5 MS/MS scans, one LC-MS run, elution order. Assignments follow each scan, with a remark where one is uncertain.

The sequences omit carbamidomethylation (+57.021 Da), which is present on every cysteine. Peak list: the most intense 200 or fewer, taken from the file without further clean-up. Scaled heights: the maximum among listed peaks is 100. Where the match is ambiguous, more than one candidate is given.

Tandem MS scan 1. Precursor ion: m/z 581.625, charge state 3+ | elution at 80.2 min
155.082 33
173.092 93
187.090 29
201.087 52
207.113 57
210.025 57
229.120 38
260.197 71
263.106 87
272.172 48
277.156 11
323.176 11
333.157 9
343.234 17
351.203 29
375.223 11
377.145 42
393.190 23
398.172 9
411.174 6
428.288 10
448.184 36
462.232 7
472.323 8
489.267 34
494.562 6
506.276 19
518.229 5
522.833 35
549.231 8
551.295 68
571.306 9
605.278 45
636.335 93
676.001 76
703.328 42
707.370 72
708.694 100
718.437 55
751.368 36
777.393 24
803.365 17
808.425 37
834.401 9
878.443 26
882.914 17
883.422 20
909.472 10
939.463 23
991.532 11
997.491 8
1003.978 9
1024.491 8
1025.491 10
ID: MMKDVIDTTAFNDIK as its M+1 isotope
Reliability: high, 99%
Backbone bonds with an ion: 9 of 14
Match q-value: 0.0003
Source protein: Apolipoprotein B-100 (apoba, A0A1S3SQ44)
Location: 2442-2456
Organism: Salmo salar
Observed mass: 1741.853 Da (M+1 peak)
Labelled peaks: 260.197 is y2; 375.223 is y3; 489.267 is y4; 636.335 is y5; 707.370 is y6; 808.425 is y7; 909.472 is y8; 1024.491 is y9; 605.278 is b5; 187.090 is b3-H2O++; 333.157 is internal AFN; 377.145 is internal FND; 448.184 is internal AFND; 1025.491 is y9 isotope

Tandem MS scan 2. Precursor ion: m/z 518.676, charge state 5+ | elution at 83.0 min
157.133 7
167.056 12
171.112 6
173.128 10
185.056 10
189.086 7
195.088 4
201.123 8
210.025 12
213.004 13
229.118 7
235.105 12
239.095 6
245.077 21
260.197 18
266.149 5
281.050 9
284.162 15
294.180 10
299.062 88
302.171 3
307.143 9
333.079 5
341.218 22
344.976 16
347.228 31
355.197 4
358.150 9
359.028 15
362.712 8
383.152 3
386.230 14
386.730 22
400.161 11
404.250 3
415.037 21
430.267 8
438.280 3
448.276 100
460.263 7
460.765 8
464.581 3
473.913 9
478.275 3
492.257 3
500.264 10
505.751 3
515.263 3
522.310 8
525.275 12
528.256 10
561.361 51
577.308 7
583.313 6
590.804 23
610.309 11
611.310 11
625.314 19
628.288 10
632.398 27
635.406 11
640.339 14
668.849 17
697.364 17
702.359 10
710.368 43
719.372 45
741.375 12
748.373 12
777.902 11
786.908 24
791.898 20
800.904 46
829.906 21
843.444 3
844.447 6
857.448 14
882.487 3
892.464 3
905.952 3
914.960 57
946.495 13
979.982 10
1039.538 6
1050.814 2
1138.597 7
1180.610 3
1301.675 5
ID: GLYGHYVRPHVGTYLDEAITSIK
Reliability: high, 99%
Backbone bonds with an ion: 15 of 22
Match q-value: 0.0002
Observed mass: 2588.344 Da
Cleavage: one end was not made by the enzyme
Labelled peaks: 260.197 is y2; 347.228 is y3; 448.276 is y4; 561.361 is y5; 632.398 is y6; 171.112 is b2; 528.256 is b5; 946.495 is b8; 1180.610 is b10; 590.804 is b10++; 640.339 is b11++; 668.849 is b12++; 719.372 is b13++; 800.904 is b14++; 857.448 is b15++; 914.960 is b16++; 610.309 is b16+++; 748.373 is b20+++; 430.267 is y4-H2O; 710.368 is b13-H2O++; 791.898 is b14-H2O++; 905.952 is b16-H2O++; 500.264 is a5; 173.128 is internal SI-CO; 189.086 is internal TS; 195.088 is internal GH; 201.123 is internal SI; 229.118 is internal LD; 245.077 is internal DE; 284.162 is internal ITS-H2O; 302.171 is internal ITS; 358.150 is internal YGH; 492.257 is internal PHVGT

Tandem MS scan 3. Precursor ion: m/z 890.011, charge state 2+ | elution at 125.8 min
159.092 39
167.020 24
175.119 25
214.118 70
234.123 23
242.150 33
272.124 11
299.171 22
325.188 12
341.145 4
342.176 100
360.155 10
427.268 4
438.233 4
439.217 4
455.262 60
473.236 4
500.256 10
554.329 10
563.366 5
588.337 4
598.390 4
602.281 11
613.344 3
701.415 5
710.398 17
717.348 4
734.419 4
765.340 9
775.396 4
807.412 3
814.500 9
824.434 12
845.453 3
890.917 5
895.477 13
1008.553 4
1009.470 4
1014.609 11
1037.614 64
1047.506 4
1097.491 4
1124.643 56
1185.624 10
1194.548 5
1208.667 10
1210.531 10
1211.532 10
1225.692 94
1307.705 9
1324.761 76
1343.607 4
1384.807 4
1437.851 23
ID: (carb)-GIQIVTSPYTILFKR
Reliability: medium, 80%
Observed mass: 1778.007 Da
Labelled peaks: 175.119 is y1; 563.366 is y4; 1037.614 is y8; 1124.643 is y9; 1225.692 is y10; 1324.761 is y11; 1437.851 is y12; 214.118 is b2; 342.176 is b3; 455.262 is b4; 554.329 is b5; 1208.667 is y10-NH3; 438.233 is b4-NH3; 427.268 is a4; 242.150 is internal IQ; 588.337 is internal PYTIL

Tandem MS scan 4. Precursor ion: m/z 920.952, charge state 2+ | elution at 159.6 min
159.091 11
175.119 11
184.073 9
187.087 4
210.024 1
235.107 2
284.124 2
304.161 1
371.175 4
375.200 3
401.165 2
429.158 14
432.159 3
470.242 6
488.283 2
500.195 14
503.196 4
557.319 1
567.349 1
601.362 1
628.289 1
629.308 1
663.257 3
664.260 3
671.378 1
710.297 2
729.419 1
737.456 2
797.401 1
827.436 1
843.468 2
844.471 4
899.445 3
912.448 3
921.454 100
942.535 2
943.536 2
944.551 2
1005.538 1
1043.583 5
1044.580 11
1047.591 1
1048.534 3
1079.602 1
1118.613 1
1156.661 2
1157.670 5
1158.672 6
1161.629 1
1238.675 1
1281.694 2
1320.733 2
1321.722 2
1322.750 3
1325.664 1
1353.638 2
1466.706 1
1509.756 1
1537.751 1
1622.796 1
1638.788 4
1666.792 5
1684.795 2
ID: no confident match
Observed mass: 1839.889 Da

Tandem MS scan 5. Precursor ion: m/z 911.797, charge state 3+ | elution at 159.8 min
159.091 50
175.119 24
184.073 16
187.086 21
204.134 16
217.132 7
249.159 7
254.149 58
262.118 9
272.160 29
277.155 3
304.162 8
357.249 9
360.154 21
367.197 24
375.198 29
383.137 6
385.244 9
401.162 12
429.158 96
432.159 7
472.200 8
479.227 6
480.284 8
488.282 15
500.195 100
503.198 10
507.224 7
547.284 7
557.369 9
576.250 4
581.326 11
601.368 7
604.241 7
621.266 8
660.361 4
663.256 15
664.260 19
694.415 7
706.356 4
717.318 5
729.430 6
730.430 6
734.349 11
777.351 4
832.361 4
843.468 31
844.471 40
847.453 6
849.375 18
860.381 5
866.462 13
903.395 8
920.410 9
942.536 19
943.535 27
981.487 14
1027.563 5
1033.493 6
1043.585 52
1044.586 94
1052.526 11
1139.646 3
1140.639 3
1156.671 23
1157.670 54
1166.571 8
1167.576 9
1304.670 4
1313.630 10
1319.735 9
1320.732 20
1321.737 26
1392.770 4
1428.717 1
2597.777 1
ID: ASIIPFDFNLDAIFNADGDLTLYGK as its M+3 isotope
Reliability: high, 98%
Backbone bonds with an ion: 12 of 24
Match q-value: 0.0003
Observed mass: 2732.369 Da (M+3 peak)
Labelled peaks: 204.134 is y2; 367.197 is y3; 480.284 is y4; 581.326 is y5; 694.415 is y6; 866.462 is y8; 981.487 is y9; 1052.526 is y10; 1166.571 is y11; 1313.630 is y12; 272.160 is b3; 385.244 is b4; 254.149 is b3-H2O; 357.249 is a4; 1167.576 is y11 isotope

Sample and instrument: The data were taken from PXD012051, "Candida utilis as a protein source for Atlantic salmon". Species: Salmo salar. Recorded for this sample: material: blood plasma. The protein sample was treated with trypsin for digestion. For these measurements the instrument was Q Exactive.